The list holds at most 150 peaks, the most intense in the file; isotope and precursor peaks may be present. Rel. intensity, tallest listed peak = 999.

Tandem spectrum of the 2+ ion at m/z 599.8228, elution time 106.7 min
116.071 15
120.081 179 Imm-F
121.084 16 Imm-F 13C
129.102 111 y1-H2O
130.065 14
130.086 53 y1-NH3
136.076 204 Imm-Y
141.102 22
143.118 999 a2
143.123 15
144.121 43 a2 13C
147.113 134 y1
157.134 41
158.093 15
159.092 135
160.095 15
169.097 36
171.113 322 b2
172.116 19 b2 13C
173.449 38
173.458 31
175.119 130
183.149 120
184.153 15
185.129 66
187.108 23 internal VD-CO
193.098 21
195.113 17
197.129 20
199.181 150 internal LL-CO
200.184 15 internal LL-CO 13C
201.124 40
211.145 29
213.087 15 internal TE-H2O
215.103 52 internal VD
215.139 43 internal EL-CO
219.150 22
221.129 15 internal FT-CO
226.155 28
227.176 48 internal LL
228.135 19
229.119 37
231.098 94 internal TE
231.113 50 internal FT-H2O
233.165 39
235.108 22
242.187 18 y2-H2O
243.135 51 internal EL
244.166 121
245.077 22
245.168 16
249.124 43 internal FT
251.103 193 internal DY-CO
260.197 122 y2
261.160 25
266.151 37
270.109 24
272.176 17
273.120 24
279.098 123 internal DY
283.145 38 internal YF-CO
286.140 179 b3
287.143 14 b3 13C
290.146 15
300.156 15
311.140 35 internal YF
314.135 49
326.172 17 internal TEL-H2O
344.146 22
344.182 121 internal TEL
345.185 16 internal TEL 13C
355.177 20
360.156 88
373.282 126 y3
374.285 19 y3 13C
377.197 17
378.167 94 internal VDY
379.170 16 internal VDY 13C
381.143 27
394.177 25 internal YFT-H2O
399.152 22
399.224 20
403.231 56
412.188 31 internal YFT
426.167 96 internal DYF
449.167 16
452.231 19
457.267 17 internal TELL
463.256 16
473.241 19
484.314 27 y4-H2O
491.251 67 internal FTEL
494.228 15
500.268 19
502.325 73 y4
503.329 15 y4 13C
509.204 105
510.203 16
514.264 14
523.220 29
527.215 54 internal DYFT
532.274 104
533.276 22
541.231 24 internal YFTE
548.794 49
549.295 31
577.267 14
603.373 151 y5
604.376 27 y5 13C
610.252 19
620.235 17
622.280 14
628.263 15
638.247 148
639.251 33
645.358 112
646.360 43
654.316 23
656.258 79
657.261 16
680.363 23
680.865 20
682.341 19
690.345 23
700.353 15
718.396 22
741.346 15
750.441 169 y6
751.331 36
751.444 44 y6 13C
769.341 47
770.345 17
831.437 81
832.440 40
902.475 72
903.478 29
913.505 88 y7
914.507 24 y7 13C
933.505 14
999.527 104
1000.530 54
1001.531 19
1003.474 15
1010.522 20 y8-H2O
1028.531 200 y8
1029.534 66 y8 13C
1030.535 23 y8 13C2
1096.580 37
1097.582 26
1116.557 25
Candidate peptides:
- AVDYFTELLK | 99%
Calculated monoisotopic mass: 1197.6281 Da | Intensity explained: 60% | Cleavages seen: 8 of 9 | From protein: DUF5105 domain-containing protein (HMPREF0397_0339, D5RAV4) | Position in protein: 114-123 | Organism: Fusobacterium nucleatum | Observed mass: 1197.631 Da | Order not fixed by the main ion series: A1-V2
Likely interfering peptide: LAVEDATPPAWLELDR (3+, m/z 599.31): y1 (175.119), b2 (185.129), y2 (290.146), y3 (403.231), y4 (532.274), y5 (645.358), b7 (700.353), y6 (831.437), y7 (902.475), y8 (999.527), y9 (1096.580)

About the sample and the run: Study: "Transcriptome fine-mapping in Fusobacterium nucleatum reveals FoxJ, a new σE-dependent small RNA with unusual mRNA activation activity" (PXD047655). The biological material was derived from Fusobacterium nucleatum subsp. nucleatum ATCC 23726. The sample: strain: ATCC 23726; material: cells; genome: NZ_CP028109.1. enzyme=trypsin. The mass spectrometer used was Orbitrap Fusion, with HCD as the fragmentation method.